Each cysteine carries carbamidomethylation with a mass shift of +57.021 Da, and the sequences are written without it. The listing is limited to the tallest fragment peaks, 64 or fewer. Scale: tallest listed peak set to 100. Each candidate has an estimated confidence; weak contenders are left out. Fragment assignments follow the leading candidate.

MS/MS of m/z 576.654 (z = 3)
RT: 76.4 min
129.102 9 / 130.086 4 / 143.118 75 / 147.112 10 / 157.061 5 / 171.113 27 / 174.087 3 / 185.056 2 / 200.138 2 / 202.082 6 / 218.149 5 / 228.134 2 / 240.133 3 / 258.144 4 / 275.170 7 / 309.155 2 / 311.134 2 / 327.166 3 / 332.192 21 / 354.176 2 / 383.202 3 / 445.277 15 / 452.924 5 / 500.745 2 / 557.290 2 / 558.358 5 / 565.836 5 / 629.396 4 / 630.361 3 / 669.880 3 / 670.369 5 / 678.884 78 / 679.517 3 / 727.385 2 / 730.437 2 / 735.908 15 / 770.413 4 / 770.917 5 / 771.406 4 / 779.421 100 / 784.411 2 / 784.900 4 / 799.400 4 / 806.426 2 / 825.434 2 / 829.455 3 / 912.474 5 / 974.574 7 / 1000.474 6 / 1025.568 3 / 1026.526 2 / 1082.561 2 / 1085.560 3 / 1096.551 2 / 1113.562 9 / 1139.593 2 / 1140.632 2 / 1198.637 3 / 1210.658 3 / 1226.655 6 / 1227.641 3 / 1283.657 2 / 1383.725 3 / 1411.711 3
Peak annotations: 779.421 y15^2, 678.884 y13^2, 143.118 a2, 171.113 b2, 332.192 y4, 735.908 y14^2, 445.277 y5, 147.112 y1, 129.102 y1-H2O, 974.574 y10, 275.170 y3, 202.082 internal SN, 770.917 y15-NH3^2, 558.358 y6, 670.369 y13-NH3^2, 565.836 y11^2, 218.149 y2, 258.144 b3, 130.086 y1-NH3, 629.396 y7, 770.413 y15-H2O^2, 383.202 internal PER, 174.087 internal SN-CO, 630.361 y12^2, 240.133 b3-H2O, 669.880 y13-H2O^2, 727.385 b14^2, 730.437 y8, 354.176 b4-H2O, 1283.657 b12, 200.138 y2-H2O, 228.134 internal IGG
Rank 1: AVSNPERPFTAIIGGAK (0.99)
Chemical formula: C77H126N22O23
Theoretical neutral mass: 1726.9366 Da
Matched intensity: 81%
Bonds covered: 14 of 16
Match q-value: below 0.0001
Protein match: Phosphoglycerate kinase (pgk, A0ABM5M189)
Location: 181-197
Species: Bacillus atrophaeus
Order taken from the database: A1-V2, P8-F9

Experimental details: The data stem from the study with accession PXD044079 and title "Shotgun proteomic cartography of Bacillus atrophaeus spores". The sample originates from Bacillus atrophaeus ATCC 9372. Sample details: strain: ATCC 9372; material: spores; extract: SDS-PAGE single band, trypsin digest. Digested with trypsin. Measured on Q Exactive HF.